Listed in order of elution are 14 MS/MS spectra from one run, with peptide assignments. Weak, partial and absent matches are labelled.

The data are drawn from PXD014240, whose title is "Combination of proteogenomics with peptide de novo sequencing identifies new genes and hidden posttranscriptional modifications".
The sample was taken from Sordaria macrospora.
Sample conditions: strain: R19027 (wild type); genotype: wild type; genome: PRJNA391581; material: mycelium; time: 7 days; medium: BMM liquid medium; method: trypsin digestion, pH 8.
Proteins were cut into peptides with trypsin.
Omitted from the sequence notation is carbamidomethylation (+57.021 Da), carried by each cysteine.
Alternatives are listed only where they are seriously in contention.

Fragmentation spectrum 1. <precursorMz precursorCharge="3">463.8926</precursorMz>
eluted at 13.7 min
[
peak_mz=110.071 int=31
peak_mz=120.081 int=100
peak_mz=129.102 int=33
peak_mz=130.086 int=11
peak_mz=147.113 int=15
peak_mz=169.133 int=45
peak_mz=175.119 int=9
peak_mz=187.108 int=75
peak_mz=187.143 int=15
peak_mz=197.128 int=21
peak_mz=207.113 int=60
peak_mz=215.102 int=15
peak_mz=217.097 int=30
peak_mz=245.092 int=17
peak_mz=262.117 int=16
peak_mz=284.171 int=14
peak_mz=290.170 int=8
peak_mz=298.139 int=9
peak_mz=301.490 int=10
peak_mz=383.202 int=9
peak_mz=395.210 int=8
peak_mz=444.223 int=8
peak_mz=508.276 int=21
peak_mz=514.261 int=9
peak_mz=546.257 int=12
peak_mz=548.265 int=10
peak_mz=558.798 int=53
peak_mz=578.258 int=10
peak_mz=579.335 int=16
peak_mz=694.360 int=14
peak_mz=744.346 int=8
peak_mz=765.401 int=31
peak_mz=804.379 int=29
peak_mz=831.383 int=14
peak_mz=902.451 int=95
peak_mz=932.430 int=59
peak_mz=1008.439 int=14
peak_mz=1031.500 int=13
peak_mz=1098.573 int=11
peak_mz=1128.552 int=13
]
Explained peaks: 147.11 (y1 +K) | 284.17 (y2 +H) | 207.11 (y3++ +E) | 514.26 (y4 +T) | 744.35 (y6 +TE) | 831.38 (y7 +S) | 932.43 (y8 +T) | 1031.50 (y9 +V) | 1128.55 (y10 +P) | 262.12 (b2 +FN) | 129.10 (y1-H2O) | 130.09 (y1-NH3) | 245.09 (b2-NH3) | 110.07 (H immonium) | 120.08 (F immonium)
Sequences that fit: {"FNPVTSTETEHK": "secure, 99%"}

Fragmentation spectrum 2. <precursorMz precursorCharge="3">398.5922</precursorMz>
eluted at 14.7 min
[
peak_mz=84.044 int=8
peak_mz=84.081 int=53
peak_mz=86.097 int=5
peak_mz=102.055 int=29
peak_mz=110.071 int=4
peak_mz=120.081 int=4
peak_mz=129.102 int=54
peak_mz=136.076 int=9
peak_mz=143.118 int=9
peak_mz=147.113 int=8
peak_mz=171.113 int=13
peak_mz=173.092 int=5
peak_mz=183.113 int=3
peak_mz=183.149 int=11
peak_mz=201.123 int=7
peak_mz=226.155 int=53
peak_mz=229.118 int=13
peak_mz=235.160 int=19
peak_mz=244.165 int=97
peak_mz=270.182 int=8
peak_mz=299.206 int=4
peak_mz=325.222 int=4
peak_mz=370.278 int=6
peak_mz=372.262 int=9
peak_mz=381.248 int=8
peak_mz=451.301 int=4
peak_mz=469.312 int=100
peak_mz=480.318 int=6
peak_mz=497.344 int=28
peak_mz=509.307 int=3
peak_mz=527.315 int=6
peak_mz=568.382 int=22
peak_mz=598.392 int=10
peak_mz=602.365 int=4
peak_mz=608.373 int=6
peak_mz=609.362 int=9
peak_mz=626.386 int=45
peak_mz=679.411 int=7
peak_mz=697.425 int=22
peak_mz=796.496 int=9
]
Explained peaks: 147.11 (y1 +K) | 244.17 (y2 +P) | 372.26 (y3 +K) | 469.31 (y4 +P) | 235.16 (y4++) | 568.38 (y5 +V) | 697.43 (y6 +E) | 796.50 (y7 +V) | 299.21 (b3 +KVA) | 497.34 (b5 +VV) | 626.39 (b6 +E) | 129.10 (y1-H2O) | 226.16 (y2-H2O) | 451.30 (y4-H2O) | 679.41 (y6-H2O) | 381.25 (b4-NH3) | 480.32 (b5-NH3) | 608.37 (b6-H2O) | 609.36 (b6-NH3) | 598.39 (a6) | 143.12 (internal-VA-CO) | 171.11 (internal-VA) | 201.12 (internal-VE-CO) | 229.12 (internal-VE) | 270.18 (internal-VAV) | 325.22 (internal-VPK) | 84.04 (E-H2O immonium) | 84.08 (K-NH3 immonium) | 102.06 (E immonium)
Sequences that fit: {"KVAVVEVPKPK": "secure, 99%"}

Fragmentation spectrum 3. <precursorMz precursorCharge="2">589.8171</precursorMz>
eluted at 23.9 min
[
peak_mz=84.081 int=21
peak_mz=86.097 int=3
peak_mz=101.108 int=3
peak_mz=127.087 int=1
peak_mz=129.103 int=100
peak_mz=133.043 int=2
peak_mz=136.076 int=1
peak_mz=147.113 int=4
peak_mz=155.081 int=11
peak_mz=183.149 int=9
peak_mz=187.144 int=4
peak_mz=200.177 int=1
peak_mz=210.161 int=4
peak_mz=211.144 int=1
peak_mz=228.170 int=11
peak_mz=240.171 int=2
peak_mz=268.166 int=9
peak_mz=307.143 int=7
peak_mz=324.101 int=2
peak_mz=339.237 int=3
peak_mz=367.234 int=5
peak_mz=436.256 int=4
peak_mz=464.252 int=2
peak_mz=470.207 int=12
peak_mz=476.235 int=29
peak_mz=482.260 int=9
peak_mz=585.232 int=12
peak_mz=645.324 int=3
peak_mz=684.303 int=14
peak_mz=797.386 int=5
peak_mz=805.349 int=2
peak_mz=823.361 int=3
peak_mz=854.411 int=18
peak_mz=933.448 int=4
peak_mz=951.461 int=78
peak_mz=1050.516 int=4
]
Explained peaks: 147.11 (y1 +K) | 307.14 (y2 +C) | 470.21 (y3 +Y) | 585.23 (y4 +D) | 684.30 (y5 +V) | 797.39 (y6 +I) | 854.41 (y7 +G) | 951.46 (y8 +P) | 476.24 (y8++) | 228.17 (b2 +KV) | 129.10 (y1-H2O) | 933.45 (y8-H2O) | 210.16 (b2-H2O) | 211.14 (b2-NH3) | 101.11 (a1) | 200.18 (a2) | 127.09 (internal-PG-CO) | 155.08 (internal-PG) | 268.17 (internal-PGI) | 324.10 (internal-YC) | 367.23 (internal-VPGI) | 482.26 (internal-PGIVD) | 645.32 (internal-PGIVDY) | 84.08 (K-NH3 immonium) | 86.10 (L/I immonium) | 133.04 (C(cam) immonium) | 136.08 (Y immonium)
Sequences that fit: {"KVPGIVDYCK": "secure, 99%"}

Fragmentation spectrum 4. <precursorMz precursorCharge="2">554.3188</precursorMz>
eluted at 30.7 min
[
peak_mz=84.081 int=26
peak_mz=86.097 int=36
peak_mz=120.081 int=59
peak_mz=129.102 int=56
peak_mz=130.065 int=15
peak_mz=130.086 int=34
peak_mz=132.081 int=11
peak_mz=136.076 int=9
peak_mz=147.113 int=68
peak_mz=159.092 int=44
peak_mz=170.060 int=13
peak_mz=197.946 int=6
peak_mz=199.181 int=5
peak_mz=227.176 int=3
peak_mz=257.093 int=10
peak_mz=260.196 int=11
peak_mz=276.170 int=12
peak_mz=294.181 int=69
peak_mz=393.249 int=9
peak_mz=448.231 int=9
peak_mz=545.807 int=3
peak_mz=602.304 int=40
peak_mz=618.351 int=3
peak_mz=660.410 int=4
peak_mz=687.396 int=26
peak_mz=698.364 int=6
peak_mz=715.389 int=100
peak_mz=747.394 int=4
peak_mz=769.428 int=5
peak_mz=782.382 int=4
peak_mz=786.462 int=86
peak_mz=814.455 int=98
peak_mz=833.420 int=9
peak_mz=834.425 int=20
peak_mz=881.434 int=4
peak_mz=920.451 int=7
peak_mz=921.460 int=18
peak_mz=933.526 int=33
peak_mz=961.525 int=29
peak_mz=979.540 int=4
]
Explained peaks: 147.11 (y1 +K) | 294.18 (y2 +F) | 393.25 (y3 +V) | 660.41 (y6 +PGL) | 448.23 (b3 +RQY) | 602.30 (b5 +PG) | 715.39 (b6 +L) | 814.46 (b7 +V) | 961.53 (b8 +F) | 129.10 (y1-H2O) | 130.09 (y1-NH3) | 276.17 (y2-H2O) | 698.36 (b6-NH3) | 687.40 (a6) | 786.46 (a7) | 933.53 (a8) | 545.81 (precursor-NH3++) | 84.08 (K-NH3 immonium) | 86.10 (L/I immonium) | 120.08 (F immonium) | 136.08 (Y immonium)
Sequences that fit: {"RQYPGLVFK": "secure, 99%"}

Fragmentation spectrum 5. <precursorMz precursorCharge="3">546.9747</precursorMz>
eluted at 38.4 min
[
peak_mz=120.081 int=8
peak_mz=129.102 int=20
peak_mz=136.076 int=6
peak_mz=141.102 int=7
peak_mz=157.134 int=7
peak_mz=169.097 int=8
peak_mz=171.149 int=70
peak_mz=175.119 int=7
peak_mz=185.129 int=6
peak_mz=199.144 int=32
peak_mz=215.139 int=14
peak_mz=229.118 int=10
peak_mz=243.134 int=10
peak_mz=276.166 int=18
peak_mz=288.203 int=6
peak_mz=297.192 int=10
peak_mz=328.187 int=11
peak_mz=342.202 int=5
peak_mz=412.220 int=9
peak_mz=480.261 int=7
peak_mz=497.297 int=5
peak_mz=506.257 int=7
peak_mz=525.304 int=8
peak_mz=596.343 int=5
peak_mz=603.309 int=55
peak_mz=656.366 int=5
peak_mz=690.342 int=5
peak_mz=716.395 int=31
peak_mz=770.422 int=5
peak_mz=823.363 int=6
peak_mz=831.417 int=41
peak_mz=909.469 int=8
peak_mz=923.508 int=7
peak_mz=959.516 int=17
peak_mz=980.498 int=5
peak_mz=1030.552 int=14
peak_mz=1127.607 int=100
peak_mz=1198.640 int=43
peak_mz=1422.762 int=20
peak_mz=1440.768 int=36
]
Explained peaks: 175.12 (y1 +R) | 276.17 (y2 +T) | 506.26 (y4 +TE) | 603.31 (y5 +P) | 716.40 (y6 +L) | 831.42 (y7 +D) | 959.52 (y8 +K) | 480.26 (y8++) | 1030.55 (y9 +A) | 1127.61 (y10 +P) | 1198.64 (y11 +A) | 656.37 (y12++ +I) | 1440.77 (y13 +E) | 770.42 (y14++ +V) | 199.14 (b2 +VV) | 328.19 (b3 +E) | 1422.76 (y13-H2O) | 171.15 (a2) | 141.10 (internal-AP-CO) | 157.13 (internal-IA-CO) | 169.10 (internal-AP) | 185.13 (internal-IA) | 215.14 (internal-EI-CO) | 229.12 (internal-VE) | 243.13 (internal-EI) | 297.19 (internal-PAK) | 342.20 (internal-VEI) | 412.22 (internal-PAKD) | 525.30 (internal-PAKDL)
Sequences that fit: {"VVEIAPAKDLPTETR": "secure, 99%"}

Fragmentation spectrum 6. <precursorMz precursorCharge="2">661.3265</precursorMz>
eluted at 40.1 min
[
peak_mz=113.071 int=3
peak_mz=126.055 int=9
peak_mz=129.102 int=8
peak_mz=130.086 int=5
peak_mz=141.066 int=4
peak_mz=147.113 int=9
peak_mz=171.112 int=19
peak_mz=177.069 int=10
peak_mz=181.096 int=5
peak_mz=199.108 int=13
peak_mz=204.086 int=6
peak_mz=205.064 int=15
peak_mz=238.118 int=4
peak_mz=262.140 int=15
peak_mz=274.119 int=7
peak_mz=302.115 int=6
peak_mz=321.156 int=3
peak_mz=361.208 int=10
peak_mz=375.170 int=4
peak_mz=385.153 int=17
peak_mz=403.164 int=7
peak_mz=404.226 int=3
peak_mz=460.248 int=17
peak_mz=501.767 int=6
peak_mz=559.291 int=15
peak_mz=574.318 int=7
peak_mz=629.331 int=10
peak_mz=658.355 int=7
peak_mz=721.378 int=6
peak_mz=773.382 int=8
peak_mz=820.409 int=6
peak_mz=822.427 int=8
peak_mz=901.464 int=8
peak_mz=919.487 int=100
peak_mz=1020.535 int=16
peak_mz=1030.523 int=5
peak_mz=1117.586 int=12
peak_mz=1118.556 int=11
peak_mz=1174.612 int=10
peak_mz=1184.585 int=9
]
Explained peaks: 147.11 (y1 +K) | 262.14 (y2 +D) | 361.21 (y3 +V) | 574.32 (y5 +NV) | 721.38 (y6 +F) | 822.43 (y7 +T) | 919.49 (y8 +P) | 460.25 (y8++) | 1020.54 (y9 +T) | 1117.59 (y10 +P) | 559.29 (y10++) | 1174.61 (y11 +G) | 205.06 (b2 +M(+15.99)G) | 302.12 (b3 +P) | 403.16 (b4 +T) | 129.10 (y1-H2O) | 130.09 (y1-NH3) | 501.77 (y9-H2O++) | 141.07 (b2-CH4SO) | 238.12 (b3-CH4SO) | 385.15 (b4-H2O) | 177.07 (a2) | 274.12 (a3) | 375.17 (a4) | 629.33 (precursor-CH4SO++) | 171.11 (internal-PT-CO) | 181.10 (internal-PT-H2O) | 199.11 (internal-PT) | 658.36 (internal-PTFNVV)
Sequences that fit: {"M(+15.99)GPTPTFNVVDK": "secure, 99%"}

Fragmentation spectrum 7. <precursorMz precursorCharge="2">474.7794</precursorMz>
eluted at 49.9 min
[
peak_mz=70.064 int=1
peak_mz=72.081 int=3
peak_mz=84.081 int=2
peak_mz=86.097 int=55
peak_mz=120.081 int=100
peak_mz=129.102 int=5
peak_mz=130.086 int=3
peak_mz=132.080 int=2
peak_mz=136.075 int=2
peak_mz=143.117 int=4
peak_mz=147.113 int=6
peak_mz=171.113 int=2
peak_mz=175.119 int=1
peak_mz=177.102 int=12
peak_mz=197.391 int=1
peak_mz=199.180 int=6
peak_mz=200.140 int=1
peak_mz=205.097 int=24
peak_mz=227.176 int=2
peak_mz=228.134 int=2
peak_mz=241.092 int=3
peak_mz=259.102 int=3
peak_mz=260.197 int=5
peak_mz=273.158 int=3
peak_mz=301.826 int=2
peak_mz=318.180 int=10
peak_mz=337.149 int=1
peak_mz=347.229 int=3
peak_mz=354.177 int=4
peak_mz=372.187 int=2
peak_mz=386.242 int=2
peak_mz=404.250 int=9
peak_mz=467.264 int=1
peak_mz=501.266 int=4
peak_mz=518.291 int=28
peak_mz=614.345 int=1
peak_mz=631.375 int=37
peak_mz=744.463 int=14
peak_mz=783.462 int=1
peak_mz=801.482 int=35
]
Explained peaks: 147.11 (y1 +K) | 260.20 (y2 +L) | 347.23 (y3 +S) | 404.25 (y4 +G) | 518.29 (y5 +N) | 631.38 (y6 +L) | 744.46 (y7 +L) | 801.48 (y8 +G) | 205.10 (b2 +FG) | 318.18 (b3 +L) | 129.10 (y1-H2O) | 130.09 (y1-NH3) | 386.24 (y4-H2O) | 501.27 (y5-NH3) | 614.35 (y6-NH3) | 177.10 (a2) | 143.12 (internal-GL-CO) | 171.11 (internal-GL) | 199.18 (internal-LL-CO) | 200.14 (internal-LN-CO) | 227.18 (internal-LL) | 228.13 (internal-LN) | 241.09 (internal-NGS-H2O) | 259.10 (internal-NGS) | 372.19 (internal-LNGS) | 84.08 (K-NH3 immonium) | 86.10 (L/I immonium) | 120.08 (F immonium)
Sequences that fit: {"FGLLNGSLK": "secure, 99%"}

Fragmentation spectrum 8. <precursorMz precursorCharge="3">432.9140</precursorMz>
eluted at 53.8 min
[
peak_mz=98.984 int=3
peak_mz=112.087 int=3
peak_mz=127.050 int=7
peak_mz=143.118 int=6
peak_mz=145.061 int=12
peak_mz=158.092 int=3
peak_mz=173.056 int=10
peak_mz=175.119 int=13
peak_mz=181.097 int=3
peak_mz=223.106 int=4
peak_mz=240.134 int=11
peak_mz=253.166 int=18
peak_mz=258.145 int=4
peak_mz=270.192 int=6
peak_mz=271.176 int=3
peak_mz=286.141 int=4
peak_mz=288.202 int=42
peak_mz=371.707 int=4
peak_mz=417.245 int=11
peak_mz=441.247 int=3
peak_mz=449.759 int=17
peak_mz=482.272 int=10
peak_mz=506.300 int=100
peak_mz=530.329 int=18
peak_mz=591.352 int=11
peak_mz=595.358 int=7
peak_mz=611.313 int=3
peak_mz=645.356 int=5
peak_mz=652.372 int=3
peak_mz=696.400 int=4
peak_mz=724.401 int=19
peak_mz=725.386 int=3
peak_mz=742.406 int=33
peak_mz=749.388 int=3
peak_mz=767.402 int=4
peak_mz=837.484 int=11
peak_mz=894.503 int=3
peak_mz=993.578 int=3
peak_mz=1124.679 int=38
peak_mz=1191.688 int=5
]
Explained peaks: 175.12 (y1 +R) | 288.20 (y2 +L) | 417.25 (y3 +E) | 530.33 (y4 +I) | 645.36 (y5 +D) | 742.41 (y6 +P) | 371.71 (y6++) | 449.76 (y7++ +R) | 506.30 (y8++ +L) | 1124.68 (y9 +L) | 591.35 (y10++ +G) | 173.06 (b2 +DG) | 286.14 (b3 +L) | 652.37 (b6 +LRP) | 767.40 (b7 +D) | 158.09 (y1-NH3) | 270.19 (y2-H2O) | 271.18 (y2-NH3) | 724.40 (y6-H2O) | 725.39 (y6-NH3) | 441.25 (y7-NH3++) | 993.58 (y8-H2O) | 749.39 (b7-H2O) | 145.06 (a2) | 258.15 (a3) | 482.27 (internal-LRPD) | 112.09 (R-NH3 immonium)
Sequences that fit: {"DGLLRPDIELR": "secure, 99%"}

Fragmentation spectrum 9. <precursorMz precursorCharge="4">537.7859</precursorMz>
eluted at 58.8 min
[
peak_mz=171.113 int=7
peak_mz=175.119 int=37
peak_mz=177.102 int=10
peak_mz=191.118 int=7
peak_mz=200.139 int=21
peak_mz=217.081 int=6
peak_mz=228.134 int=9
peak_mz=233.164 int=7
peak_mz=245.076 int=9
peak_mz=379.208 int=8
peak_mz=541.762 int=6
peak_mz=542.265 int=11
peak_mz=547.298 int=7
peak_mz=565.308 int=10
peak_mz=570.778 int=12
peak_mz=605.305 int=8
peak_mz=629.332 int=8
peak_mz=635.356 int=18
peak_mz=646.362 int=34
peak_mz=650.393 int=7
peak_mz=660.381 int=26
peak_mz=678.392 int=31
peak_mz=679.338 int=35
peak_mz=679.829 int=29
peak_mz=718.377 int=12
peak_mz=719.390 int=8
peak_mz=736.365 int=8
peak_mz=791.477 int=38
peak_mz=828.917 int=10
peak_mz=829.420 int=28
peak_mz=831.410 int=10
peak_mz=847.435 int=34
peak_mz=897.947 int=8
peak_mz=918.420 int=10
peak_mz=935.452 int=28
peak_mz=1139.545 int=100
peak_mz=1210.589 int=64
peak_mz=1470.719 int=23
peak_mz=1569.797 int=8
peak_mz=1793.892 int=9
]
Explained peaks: 175.12 (y1 +R) | 646.36 (y5) | 935.45 (y8 +SSD) | 541.76 (y9++ +F) | 1139.55 (y10 +G) | 1210.59 (y11 +A) | 1470.72 (y13 +IF) | 1569.80 (y14 +V) | 828.92 (y15++ +S) | 1793.89 (y16 +H) | 171.11 (b2 +IG) | 678.39 (b7) | 791.48 (b8 +I) | 629.33 (y5-NH3) | 918.42 (y8-NH3) | 660.38 (b7-H2O) | 379.21 (internal-GAIH)
Sequences that fit: {"IGAIHSVIFAGFSSDSLRDR": "secure, 99%"}

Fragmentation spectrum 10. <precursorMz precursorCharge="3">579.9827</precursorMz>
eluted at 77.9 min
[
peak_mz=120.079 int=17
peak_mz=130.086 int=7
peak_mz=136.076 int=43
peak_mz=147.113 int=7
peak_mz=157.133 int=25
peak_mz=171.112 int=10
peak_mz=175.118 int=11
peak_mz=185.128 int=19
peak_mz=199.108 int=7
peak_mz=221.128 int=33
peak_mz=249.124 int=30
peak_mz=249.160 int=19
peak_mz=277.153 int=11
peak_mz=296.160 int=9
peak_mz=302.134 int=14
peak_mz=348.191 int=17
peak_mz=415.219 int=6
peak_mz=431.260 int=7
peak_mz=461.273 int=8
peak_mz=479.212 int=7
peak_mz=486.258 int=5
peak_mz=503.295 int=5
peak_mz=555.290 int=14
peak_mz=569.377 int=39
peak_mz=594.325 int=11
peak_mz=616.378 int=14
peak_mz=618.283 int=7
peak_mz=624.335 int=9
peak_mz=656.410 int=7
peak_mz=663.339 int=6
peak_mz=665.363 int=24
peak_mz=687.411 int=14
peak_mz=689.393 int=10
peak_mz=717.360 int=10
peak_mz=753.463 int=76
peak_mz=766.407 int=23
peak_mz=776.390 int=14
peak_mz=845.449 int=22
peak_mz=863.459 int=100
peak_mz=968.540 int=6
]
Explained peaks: 147.11 (y1 +K) | 431.26 (y4 +NAV) | 594.33 (y5 +Y) | 665.36 (y6 +A) | 766.41 (y7 +T) | 863.46 (y8 +P) | 185.13 (b2 +AL) | 348.19 (b3 +Y) | 461.27 (b4 +L) | 663.34 (b6 +SD) | 130.09 (y1-NH3) | 845.45 (y8-H2O) | 157.13 (a2) | 171.11 (internal-AV) | 199.11 (internal-PT) | 249.16 (internal-LY-CO) | 277.15 (internal-LY) | 302.13 (internal-SDV) | 415.22 (internal-LSDV) | 479.21 (internal-YLSD) | 618.28 (internal-PTAYNA) | 136.08 (Y immonium)
Sequences that fit: {"ALYLSDVLPTAYNAVK": "probable, 90%"}

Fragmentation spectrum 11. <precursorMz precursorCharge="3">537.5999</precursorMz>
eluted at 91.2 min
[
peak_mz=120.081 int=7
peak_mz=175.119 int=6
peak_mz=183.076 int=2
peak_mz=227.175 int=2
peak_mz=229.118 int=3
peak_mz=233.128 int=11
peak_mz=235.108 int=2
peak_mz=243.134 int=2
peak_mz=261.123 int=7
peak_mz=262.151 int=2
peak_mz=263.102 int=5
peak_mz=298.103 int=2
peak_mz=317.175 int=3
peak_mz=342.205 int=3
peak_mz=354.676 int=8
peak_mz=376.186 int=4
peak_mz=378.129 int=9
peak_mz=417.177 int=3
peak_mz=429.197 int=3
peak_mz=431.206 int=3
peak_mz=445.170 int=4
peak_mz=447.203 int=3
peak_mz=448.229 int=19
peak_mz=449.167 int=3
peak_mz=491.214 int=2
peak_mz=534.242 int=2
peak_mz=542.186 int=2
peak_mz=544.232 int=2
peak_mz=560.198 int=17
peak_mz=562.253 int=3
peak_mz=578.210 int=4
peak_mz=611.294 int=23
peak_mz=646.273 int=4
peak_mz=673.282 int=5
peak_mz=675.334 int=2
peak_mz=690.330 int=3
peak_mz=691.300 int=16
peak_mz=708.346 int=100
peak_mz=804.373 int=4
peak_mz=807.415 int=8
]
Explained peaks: 175.12 (y1 +R) | 262.15 (y2 +S) | 448.23 (y3 +W) | 611.29 (y4 +Y) | 708.35 (y5 +P) | 354.68 (y5++) | 807.42 (y6 +V) | 578.21 (b5) | 804.37 (b7 +LL) | 431.21 (y3-NH3) | 690.33 (y5-H2O) | 183.08 (b2-H2O) | 298.10 (b3-H2O) | 445.17 (b4-H2O) | 560.20 (b5-H2O) | 673.28 (b6-H2O) | 227.18 (internal-LL) | 229.12 (internal-DL) | 233.13 (internal-PY-CO) | 235.11 (internal-DF-CO) | 261.12 (internal-PY) | 263.10 (internal-DF) | 342.21 (internal-DLL) | 376.19 (internal-FDL) | 378.13 (internal-DFD) | 447.20 (internal-PYW) | 449.17 (internal-ADFD) | 491.21 (internal-DFDL) | 120.08 (F immonium)
Sequences that fit: {"EADFDLLVPYWSR": "secure, 99%"}

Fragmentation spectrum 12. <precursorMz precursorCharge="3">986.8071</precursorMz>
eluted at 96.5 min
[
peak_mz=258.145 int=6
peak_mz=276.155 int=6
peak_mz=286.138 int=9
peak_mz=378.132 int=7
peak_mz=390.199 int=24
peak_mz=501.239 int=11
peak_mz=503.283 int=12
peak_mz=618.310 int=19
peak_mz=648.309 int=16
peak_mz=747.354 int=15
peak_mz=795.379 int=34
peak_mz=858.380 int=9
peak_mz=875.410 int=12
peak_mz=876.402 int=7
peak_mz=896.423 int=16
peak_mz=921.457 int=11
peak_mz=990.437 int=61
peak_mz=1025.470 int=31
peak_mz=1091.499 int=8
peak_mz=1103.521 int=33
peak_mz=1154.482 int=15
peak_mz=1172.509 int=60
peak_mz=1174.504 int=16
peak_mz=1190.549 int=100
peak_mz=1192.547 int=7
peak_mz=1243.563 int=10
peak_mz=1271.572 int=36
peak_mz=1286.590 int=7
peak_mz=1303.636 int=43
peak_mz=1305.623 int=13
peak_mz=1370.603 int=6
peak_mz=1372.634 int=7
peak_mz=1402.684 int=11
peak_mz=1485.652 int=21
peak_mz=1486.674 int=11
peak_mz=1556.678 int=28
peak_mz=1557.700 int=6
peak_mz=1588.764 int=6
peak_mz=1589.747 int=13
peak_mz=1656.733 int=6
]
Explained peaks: 276.16 (y2 +EK) | 390.20 (y3 +N) | 503.28 (y4 +L) | 618.31 (y5 +D) | 747.35 (y6 +E) | 875.41 (y7 +Q) | 990.44 (y8 +D) | 1103.52 (y9 +L) | 1190.55 (y10 +S) | 1303.64 (y11 +L) | 1588.76 (y14 +DAV) | 501.24 (b4) | 648.31 (b5 +F) | 795.38 (b6 +F) | 896.42 (b7 +T) | 1025.47 (b8 +E) | 1172.51 (b9 +M(+15.99)) | 1271.57 (b10 +V) | 1485.65 (b12 +VD) | 258.15 (y2-H2O) | 858.38 (y7-NH3) | 1154.48 (b9-H2O) | 286.14 (internal-VDA) | 378.13 (internal-TEM(+15.99))
Sequences that fit: {"RNTEFFTEM(+15.99)VVDAVLSLDQEDLNEK": "secure, 99%"}

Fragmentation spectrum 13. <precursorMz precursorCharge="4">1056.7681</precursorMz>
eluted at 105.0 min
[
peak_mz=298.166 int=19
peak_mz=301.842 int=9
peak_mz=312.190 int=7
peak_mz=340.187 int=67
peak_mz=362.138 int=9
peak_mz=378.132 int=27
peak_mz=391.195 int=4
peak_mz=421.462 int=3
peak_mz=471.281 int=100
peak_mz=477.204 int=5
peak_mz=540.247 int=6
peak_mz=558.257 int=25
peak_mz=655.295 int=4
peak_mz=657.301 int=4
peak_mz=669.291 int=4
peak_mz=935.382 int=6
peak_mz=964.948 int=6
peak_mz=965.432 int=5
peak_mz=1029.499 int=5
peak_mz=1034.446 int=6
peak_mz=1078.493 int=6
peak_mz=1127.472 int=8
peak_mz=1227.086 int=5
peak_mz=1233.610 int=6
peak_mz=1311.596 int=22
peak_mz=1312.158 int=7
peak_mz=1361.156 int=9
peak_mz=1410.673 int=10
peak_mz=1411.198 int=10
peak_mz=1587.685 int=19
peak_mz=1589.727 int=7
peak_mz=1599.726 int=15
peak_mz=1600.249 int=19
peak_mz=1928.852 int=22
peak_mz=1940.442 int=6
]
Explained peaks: 471.28 (y4) | 1127.47 (b11) | 1311.60 (b13 +AL) | 1587.69 (b15 +FE) | 1589.73 (b30-H2O++) | 340.19 (internal-EPL) | 362.14 (internal-TME) | 378.13 (internal-TM(+15.99)E) | 477.20 (internal-VTM(+15.99)E) | 558.26 (internal-PVTME)
Sequences that fit: {"TDGGDTWGVTHALFEKPDPEPVTLGVVTM(+15.99)EPVTMEPLEI": "uncertain, 40%", "TDGGDTWGVTHALFEKPDPEPVTLGVVTMEPVTM(+15.99)EPLEI": "outside chance, 20%", "anything else": "uncertain, 40%"}
These differ only in where the modification sits.

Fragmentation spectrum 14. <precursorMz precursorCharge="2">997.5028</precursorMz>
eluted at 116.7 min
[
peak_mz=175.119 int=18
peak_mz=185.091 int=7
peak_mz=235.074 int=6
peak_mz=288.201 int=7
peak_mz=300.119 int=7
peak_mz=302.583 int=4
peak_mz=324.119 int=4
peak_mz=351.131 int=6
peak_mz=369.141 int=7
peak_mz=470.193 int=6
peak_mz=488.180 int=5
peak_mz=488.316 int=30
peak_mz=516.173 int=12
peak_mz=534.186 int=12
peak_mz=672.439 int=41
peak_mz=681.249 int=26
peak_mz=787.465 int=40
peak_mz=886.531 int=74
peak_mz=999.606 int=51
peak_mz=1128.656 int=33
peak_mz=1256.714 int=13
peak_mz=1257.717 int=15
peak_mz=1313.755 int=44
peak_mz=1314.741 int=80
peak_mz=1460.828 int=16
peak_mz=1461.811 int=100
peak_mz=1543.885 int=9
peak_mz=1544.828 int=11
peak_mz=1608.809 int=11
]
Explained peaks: 175.12 (y1 +R) | 288.20 (y2 +I) | 488.32 (y4 +SI) | 672.44 (y6 +AL) | 787.47 (y7 +D) | 886.53 (y8 +V) | 999.61 (y9 +I) | 1128.66 (y10 +E) | 1256.71 (y11 +Q) | 1313.76 (y12 +G) | 1460.83 (y13 +F) | 300.12 (b3 +DPS) | 534.19 (b5 +SM(+15.99)) | 681.25 (b6 +F) | 369.14 (b4-H2O) | 516.17 (b5-H2O) | 185.09 (a2) | 235.07 (internal-SM(+15.99)) | 1257.72 (y11 M+1)
Sequences that fit: {"DPSSM(+15.99)FGQEIVDALSIIR": "secure, 99%"}